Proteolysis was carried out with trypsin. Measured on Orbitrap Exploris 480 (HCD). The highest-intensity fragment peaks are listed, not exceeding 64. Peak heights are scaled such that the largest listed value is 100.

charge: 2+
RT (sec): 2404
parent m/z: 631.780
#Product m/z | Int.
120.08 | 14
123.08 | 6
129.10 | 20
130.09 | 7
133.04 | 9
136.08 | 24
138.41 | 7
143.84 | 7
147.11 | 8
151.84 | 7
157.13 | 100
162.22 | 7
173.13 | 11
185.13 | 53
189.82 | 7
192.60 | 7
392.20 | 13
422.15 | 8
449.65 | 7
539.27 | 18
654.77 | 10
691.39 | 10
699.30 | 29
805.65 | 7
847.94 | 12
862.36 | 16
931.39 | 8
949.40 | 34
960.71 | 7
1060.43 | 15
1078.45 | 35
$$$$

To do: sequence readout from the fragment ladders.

The precursor is at m/z 631.780, its charge is 2+, and its neutral mass is 1261.545 Da.

Series: y; read from: C-terminus; start: water plus a proton (19.018):
y1 147.11: +128.09 = K
y3 392.20: +245.09 = a gap consistent with M + N
y4 539.27: +147.07 = F
y5 699.30: +160.03 = C(+57.02)
y6 862.36: +163.06 = Y
y7 949.40: +87.04 = S
y8 1078.45: +129.05 = E
Difference between MH+ and the last y ion: 184.10 = a gap consistent with A + L/I, or P + S

From these steps alone: {184.10}ESYC(cam)F{245.09}K.

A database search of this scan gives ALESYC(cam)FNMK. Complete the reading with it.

184.10 Da is AL, whose residues add up to 184.121.
245.09 Da is NM, whose residues add up to 245.083.
Peptide mass: 1261.547 Da (calculated).

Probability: 0.99
Ion assignments:
120.08,immonium F
129.10,y1-H2O
130.09,y1-NH3
133.04,immonium C(cam)
136.08,immonium Y
147.11,y1
157.13,a2
185.13,b2
392.20,y3
422.15,internal C(cam)FN
539.27,y4
699.30,y5
862.36,y6
931.39,y7-H2O
949.40,y7
1060.43,y8-H2O
1078.45,y8